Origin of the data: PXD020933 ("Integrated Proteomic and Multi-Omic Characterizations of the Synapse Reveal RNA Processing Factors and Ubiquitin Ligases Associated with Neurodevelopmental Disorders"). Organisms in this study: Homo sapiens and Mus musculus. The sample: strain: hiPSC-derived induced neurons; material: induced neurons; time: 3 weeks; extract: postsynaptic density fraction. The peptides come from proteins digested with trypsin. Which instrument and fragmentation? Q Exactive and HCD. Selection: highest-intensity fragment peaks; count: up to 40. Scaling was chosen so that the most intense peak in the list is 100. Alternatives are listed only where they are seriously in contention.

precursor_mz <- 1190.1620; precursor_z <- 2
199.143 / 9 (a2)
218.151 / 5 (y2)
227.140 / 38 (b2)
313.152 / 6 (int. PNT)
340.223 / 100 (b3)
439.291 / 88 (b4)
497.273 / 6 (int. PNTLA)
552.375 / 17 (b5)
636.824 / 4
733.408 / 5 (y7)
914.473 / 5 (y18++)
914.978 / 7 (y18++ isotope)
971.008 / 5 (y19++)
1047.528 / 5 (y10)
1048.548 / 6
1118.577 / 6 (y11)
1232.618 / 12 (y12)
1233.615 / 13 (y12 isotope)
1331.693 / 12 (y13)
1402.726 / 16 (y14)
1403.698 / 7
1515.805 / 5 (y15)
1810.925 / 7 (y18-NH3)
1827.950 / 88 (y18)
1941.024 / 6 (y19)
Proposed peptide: [Delta:H(2)C(2)]-SLLVIPNTLAVNAAQDSTDLVAK (85%); alternatively something unlisted (15%)
Monoisotopic mass: 2378.3057 Da
Cleavages seen: 12 of 22